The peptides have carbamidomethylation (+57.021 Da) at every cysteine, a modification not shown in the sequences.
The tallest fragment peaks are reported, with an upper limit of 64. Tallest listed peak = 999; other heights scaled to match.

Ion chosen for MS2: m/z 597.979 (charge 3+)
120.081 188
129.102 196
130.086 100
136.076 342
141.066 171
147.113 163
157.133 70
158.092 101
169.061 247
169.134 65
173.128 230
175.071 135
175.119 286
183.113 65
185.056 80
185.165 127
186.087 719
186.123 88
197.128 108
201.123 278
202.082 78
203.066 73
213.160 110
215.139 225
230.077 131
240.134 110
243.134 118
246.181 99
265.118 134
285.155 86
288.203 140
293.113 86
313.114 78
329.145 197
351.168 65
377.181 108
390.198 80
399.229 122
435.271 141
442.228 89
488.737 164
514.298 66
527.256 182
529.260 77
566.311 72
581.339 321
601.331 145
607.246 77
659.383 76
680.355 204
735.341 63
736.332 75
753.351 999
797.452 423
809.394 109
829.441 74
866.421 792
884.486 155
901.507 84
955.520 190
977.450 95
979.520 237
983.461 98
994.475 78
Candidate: ANVTVDNVLIPEHNEK (confidence 0.99)
Mods: none | Explained intensity: 34% | Cleavages seen: 7 of 15 | Protein: Interleukin-1 receptor-associated kinase 3 (IRAK3, Q9Y616) | Protein positions: 130-145 | Cleavage: one end was not made by the enzyme | Residues whose order the peaks leave open: A1-N2, T4-V8, P11-E12, N14-E15
Fragment ions: 147.113 [y1]; 390.198 [y3]; 527.256 [y4]; 753.351 [y6]; 377.181 [y6++]; 979.520 [y8]; 186.087 [b2]; 285.155 [b3]; 129.102 [y1-H2O]; 130.086 [y1-NH3]; 735.341 [y6-H2O]; 736.332 [y6-NH3]; 169.061 [b2-NH3]; 158.092 [a2]; 329.145 [int VDN]; 442.228 [int DNVL]; 607.246 [int PEHNE]

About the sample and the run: The origin of the sample is Homo sapiens. Conditions of this sample: strain: MOLM-14; material: cells; genotype: NRAS G12C; extract: multiplexed kinase inhibitor bead enrichment. Proteolytic enzyme: trypsin. Instrument used: Q Exactive HF. Fragmentation used: HCD.